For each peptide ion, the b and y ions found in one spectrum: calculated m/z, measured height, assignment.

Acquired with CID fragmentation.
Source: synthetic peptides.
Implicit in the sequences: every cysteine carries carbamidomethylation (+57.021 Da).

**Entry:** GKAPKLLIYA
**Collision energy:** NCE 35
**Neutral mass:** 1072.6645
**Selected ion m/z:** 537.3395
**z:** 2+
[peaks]
821.561=100(b8) 492.816=85(b9++) 817.518=62(y7) 888.555=58(y8) 479.286=51(y4)
253.118=43(y2) 708.477=32(b7) 186.124=21(b2) 257.161=13(b3) 482.309=11(b5)
595.393=11(b6) 366.202=9(y3) 508.829=9(y9++) 411.284=8(b8++) 354.214=4(b4)
444.781=4(y8++) 592.370=2(y5) 720.465=2(y6) 984.624=2(b9)
$$$$

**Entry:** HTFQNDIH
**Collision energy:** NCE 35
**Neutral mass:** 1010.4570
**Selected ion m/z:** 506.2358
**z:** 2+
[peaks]
269.161=100(y2) 743.311=100(b6) 856.395=50(b7) 156.077=38(y1) 773.358=38(y6)
239.114=25(b2) 874.405=25(y7) 384.188=12(y3)
$$$$

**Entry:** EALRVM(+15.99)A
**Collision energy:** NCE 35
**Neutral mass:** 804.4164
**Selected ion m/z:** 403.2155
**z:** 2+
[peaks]
336.159=100(y3) 237.090=59(y2) 492.260=38(y4) 358.692=28(b6++) 303.176=21(y5++)
605.344=17(y5) 201.087=7(b2) 470.272=7(b4) 246.634=3(y4++) 569.341=3(b5)
$$$$

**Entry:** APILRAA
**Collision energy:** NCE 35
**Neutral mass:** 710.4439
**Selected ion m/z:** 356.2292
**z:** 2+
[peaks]
320.711=100(y6++) 543.361=44(y5) 430.277=28(y4) 272.184=16(y5++) 169.097=13(b2)
282.181=9(b3) 317.193=8(y3) 311.705=6(b6++) 395.265=4(b4) 640.414=3(y6)
276.187=2(b5++) 551.366=2(b5)
$$$$

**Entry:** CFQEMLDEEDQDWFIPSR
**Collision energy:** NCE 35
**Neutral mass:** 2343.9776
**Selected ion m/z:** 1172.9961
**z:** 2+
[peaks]
1986.788=100(b15) 359.204=42(y3) 1163.548=34(y9) 1873.704=27(b14) 472.288=21(y4)
805.436=21(y6) 1536.660=20(y12) 1726.636=17(b13) 619.356=16(y5) 1421.633=16(y11)
920.462=14(y7) 1053.402=14(b8) 1292.591=14(y10) 924.359=12(b7) 1425.530=10(b11)
1048.521=9(y8) 1540.557=9(b12) 809.332=8(b6) 1092.981=8(y17++) 1297.471=8(b10)
955.417=7(y15++) 1649.744=7(y13) 1019.447=6(y16++) 1780.785=6(y14) 436.165=3(b3)
565.208=3(b4) 582.278=3(y9++) 825.376=3(y13++) 696.248=2(b5) 711.320=2(y11++)
890.896=2(y14++) 1182.444=2(b9)
$$$$